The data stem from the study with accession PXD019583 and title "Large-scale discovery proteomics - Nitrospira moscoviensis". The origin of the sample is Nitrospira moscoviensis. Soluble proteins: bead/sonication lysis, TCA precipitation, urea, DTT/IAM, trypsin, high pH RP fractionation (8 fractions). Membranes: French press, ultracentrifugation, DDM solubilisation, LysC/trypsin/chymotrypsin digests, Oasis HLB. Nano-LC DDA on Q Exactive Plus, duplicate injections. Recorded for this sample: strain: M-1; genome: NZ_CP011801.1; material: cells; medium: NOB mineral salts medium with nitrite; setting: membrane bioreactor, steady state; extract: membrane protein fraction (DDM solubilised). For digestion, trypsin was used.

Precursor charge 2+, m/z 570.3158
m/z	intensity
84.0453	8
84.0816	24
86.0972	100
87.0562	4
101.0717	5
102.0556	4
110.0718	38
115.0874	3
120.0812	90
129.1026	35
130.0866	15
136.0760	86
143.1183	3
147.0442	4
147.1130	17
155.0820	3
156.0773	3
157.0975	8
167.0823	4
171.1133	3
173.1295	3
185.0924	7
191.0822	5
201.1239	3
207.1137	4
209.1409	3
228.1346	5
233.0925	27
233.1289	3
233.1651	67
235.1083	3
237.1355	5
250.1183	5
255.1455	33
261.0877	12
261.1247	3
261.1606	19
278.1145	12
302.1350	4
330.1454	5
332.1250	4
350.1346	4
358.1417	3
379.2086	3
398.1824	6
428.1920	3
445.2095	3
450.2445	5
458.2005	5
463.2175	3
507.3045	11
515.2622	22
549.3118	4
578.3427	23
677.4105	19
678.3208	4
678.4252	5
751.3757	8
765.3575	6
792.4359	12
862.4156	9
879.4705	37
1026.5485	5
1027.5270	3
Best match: LFSDVAGRFK
P(correct): 99%
Other contenders: -
Monoisotopic mass: 1138.6135 Da
Mass error: +3.1 ppm
Share of listed intensity explained: 57%
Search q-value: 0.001
Species: Nitrospira moscoviensis
Measured neutral mass: 1138.617 Da
Order not shown by the fragments: L1-F2, G7-F9
Peak assignments:
m/z 84.0816: imm K-17
m/z 86.0972: imm L/I
m/z 120.0812: imm F
m/z 129.1026: y1-18
m/z 130.0866: y1-17
m/z 143.1183: internal-VA-28
m/z 147.1130: y1
m/z 171.1133: internal-VA
m/z 207.1137: internal-FS-28
m/z 228.1346: internal-VAG
m/z 233.1651: a2
m/z 235.1083: internal-FS
m/z 261.1606: b2
m/z 302.1350: internal-SDV
m/z 332.1250: internal-FSD-18
m/z 350.1346: internal-FSD
m/z 445.2095: b4-18
m/z 463.2175: b4
m/z 507.3045: y4
m/z 578.3427: y5
m/z 677.4105: y6
m/z 792.4359: y7
m/z 879.4705: y8